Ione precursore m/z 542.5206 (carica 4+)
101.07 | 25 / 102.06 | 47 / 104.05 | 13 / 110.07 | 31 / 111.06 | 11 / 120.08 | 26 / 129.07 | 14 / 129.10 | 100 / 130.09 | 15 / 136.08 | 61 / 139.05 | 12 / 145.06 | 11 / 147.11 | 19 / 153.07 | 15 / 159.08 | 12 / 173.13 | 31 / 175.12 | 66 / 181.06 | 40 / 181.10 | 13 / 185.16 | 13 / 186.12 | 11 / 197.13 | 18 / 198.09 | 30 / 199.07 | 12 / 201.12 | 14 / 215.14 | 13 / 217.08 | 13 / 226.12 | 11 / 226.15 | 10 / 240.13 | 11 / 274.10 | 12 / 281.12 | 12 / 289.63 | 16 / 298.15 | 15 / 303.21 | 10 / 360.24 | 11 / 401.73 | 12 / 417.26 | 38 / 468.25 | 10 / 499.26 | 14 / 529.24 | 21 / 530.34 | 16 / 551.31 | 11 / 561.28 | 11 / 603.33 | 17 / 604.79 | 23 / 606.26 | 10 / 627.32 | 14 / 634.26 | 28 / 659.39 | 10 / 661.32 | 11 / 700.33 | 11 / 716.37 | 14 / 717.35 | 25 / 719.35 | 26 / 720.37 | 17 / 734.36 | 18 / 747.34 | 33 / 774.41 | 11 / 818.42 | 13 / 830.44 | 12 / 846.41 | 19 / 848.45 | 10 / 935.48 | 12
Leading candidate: (+42.01)-SKDTC(+57.02)IVISGESGAGKTEASK, 90%
Modified residues: acetylation on the N-terminus and carbamidomethylation on C5
Formula: C88H151N25O36S
Calculated mass: 2166.0474 Da
Precursor error: +2.7 ppm
Intensity explained: 30%
Source protein: Unconventional myosin-Id (MYO1D, O94832)
Position in protein: 93-113
Protein's organism: Homo sapiens
Observed mass: 2166.053 Da
Order not shown by the fragments: S1-C5, G10-E11, G13-S20
Annotated peaks:
- y1, 147.11
- y9, 848.45
- y10, 935.48
- y10 2+, 468.25
- y12 2+, 561.28
- y13 2+, 604.79
- y14 2+, 661.32
- b5, 634.26
- b6, 747.34
- b7, 846.41
- y1-H2O, 129.10
- y1-NH3, 130.09
- y8-NH3, 774.41
- y9-H2O, 830.44
- b2-H2O, 240.13
- a1, 102.06
- int SGE, 274.10

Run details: Sample: Homo sapiens. Experimental condition: material: peripheral blood mononuclear cells; treatment: inflammatory stimulation; extract: nuclear proteins; method: Q Exactive LC-MS/MS. For digestion, trypsin was used. Fragmentation was done with HCD.